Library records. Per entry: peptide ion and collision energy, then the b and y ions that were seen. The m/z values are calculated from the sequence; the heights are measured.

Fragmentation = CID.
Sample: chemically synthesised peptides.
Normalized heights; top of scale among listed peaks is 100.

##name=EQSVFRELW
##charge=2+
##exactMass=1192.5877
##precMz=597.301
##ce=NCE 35
    x=205.097, rel=71, ann=y1
    x=258.108, rel=8, ann=b2
    x=318.181, rel=15, ann=y2
    x=345.140, rel=2, ann=b3
    x=444.209, rel=5, ann=b4
    x=447.224, rel=5, ann=y3
    x=468.751, rel=6, ann=y7++
    x=495.256, rel=26, ann=b8++
    x=603.325, rel=23, ann=y4
    x=747.378, rel=5, ann=b6
    x=750.393, rel=100, ann=y5
    x=849.462, rel=9, ann=y6
    x=876.421, rel=8, ann=b7
    x=936.494, rel=34, ann=y7
    x=989.505, rel=75, ann=b8
//

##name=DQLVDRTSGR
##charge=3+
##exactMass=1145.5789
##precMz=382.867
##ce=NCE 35
    x=175.119, rel=3, ann=y1
    x=244.093, rel=18, ann=b2
    x=288.664, rel=4, ann=y5++
    x=319.172, rel=2, ann=y3
    x=346.178, rel=17, ann=y6++
    x=357.177, rel=12, ann=b3
    x=364.190, rel=9, ann=b6++
    x=395.712, rel=40, ann=y7++
    x=420.220, rel=1, ann=y4
    x=452.254, rel=100, ann=y8++
    x=456.245, rel=2, ann=b4
    x=458.230, rel=4, ann=b8++
    x=486.741, rel=8, ann=b9++
    x=516.283, rel=2, ann=y9++
//

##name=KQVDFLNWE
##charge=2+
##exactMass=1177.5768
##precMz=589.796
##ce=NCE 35
    x=257.161, rel=3, ann=b2
    x=334.140, rel=56, ann=y2
    x=356.229, rel=23, ann=b3
    x=448.183, rel=41, ann=y3
    x=471.256, rel=30, ann=b4
    x=516.269, rel=69, ann=b8++
    x=561.267, rel=44, ann=y4
    x=618.325, rel=42, ann=b5
    x=708.335, rel=15, ann=y5
    x=731.409, rel=70, ann=b6
    x=823.362, rel=18, ann=y6
    x=845.452, rel=100, ann=b7
    x=922.430, rel=5, ann=y7
    x=1031.531, rel=44, ann=b8
//